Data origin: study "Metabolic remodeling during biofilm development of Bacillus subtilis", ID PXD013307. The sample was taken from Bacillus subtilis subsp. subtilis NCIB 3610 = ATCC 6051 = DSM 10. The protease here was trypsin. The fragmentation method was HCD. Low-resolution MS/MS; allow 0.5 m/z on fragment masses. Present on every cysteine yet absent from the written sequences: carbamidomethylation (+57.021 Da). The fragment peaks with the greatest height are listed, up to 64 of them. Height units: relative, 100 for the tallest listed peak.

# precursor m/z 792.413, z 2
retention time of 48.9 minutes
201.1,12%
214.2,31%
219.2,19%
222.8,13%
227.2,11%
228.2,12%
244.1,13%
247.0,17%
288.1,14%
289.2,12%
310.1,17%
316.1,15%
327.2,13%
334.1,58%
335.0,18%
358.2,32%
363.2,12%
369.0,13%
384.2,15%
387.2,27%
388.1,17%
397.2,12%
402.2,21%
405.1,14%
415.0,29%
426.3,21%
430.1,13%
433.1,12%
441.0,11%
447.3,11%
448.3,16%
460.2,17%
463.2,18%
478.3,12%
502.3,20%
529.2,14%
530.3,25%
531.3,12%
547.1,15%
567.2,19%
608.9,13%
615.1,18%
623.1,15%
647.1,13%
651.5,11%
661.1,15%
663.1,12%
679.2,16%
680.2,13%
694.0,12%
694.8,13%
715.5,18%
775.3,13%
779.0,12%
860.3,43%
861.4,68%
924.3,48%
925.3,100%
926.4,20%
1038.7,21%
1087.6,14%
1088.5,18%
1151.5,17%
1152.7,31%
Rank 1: EGFVNIPIM[Oxidation]SYAVK (0.90)
Formula: C73H114N16O21S; Matched intensity: 17%; Protein: Delta-aminolevulinic acid dehydratase (hemB, P30950); Taxon: Bacillus subtilis; Residues the ladder does not order: E1-F3, P7-M9, S10-K14
Assignments:
201.1,12% <?>
214.2,31% <?>
219.2,19% <?>
222.8,13% <?>
227.2,11% <?>
228.2,12% <?>
244.1,13% <?>
247.0,17% <?>
288.1,14% <?>
289.2,12% <?>
310.1,17% <?>
316.1,15% <b3-H2O>
327.2,13% <?>
334.1,58% <b3>
335.0,18% <?>
358.2,32% <?>
363.2,12% <?>
369.0,13% <?>
384.2,15% <?>
387.2,27% <?>
388.1,17% <?>
397.2,12% <?>
402.2,21% <?>
405.1,14% <?>
415.0,29% <?>
426.3,21% <?>
430.1,13% <?>
433.1,12% <b4>
441.0,11% <?>
447.3,11% <?>
448.3,16% <?>
460.2,17% <?>
463.2,18% <y4-NH3 or y8 2+>
478.3,12% <?>
502.3,20% <?>
529.2,14% <b5-H2O>
530.3,25% <?>
531.3,12% <?>
547.1,15% <b5>
567.2,19% <y5>
608.9,13% <?>
615.1,18% <?>
623.1,15% <?>
647.1,13% <?>
651.5,11% <?>
661.1,15% <?>
663.1,12% <?>
679.2,16% <?>
680.2,13% <?>
694.0,12% <?>
694.8,13% <?>
715.5,18% <?>
775.3,13% <?>
779.0,12% <?>
860.3,43% <?>
861.4,68% <?>
924.3,48% <y8>
925.3,100% <?>
926.4,20% <?>
1038.7,21% <?>
1087.6,14% <?>
1088.5,18% <?>
1151.5,17% <y10>
1152.7,31% <?>